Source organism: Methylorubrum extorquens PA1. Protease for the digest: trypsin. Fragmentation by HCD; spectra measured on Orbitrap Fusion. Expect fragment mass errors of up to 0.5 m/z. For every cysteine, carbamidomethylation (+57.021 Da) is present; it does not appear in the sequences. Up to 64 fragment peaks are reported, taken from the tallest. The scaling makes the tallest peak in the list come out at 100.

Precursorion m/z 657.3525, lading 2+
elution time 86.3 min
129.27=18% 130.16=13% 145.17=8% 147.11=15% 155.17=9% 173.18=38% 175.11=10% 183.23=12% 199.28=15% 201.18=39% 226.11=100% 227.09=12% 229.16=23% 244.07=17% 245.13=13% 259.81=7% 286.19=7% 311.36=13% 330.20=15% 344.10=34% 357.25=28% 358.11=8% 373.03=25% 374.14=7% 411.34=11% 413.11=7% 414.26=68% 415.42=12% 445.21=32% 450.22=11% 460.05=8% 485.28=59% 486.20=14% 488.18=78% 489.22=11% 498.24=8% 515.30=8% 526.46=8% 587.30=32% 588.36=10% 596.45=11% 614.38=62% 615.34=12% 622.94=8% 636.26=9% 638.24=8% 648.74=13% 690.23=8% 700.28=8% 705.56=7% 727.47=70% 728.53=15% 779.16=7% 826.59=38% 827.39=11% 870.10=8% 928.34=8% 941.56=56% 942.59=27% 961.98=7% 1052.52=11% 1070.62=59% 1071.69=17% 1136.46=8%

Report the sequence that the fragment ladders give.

Charge 2+ and m/z 657.3525 put the neutral mass of the precursor at 1312.690 Da.

y ladder as read from the C-terminus, with water plus a proton (19.018) as the base:
y1 147.11: +128.09 = K/Q
y3 357.25: +210.14 = perhaps L/I + P (order unknown)
y4 414.26: +57.01 = G
y5 485.28: +71.02 = A
y6 614.38: +129.10 = E
y7 727.47: +113.09 = L/I
y8 826.59: +99.12 = V
y9 941.56: +114.97 = D
y10 1070.62: +129.06 = E
Subtract the last y ion from the whole peptide (MH+): 243.08 = perhaps D + K/Q, or E + N, or G + W, or R + S (order unknown)

b ladder as read from the N-terminus, with a proton (1.007) as the base:
b? 145.17: +144.16 = perhaps G + S (order unknown)
b? 244.07: +98.90 = V
b? 373.03: +128.96 = E
b? 488.18: +115.15 = D
b? 587.30: +99.12 = V
b? 700.28: +112.98 = L/I

Partial sequence: <gap 144.16>VEDVLEAG<gap 210.14>(K/Q). L is written for L/I.

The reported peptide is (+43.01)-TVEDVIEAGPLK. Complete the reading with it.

Gap 144.16 -> (+43.01)-T (144.053)
Gap 210.14 -> PL (210.137)
Whole peptide: calculated 1312.687 Da, measured 1312.690.

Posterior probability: 85%
Peak identities: 145.17 = b1, 147.11 = y1, 226.11 = b2-H2O, 244.07 = b2, 357.25 = y3, 358.11 = y3 isotope, 373.03 = b3, 374.14 = b3 isotope, 414.26 = y4, 415.42 = y4 isotope, 485.28 = y5, 486.20 = y5 isotope, 488.18 = b4, 489.22 = b4 isotope, 587.30 = b5, 588.36 = b5 isotope, 614.38 = y6, 615.34 = y6 isotope, 700.28 = b6, 727.47 = y7, 728.53 = y7 isotope, 826.59 = y8, 941.56 = y9, 942.59 = y9 isotope, 1052.52 = y10-H2O, 1070.62 = y10, 1071.69 = y10 isotope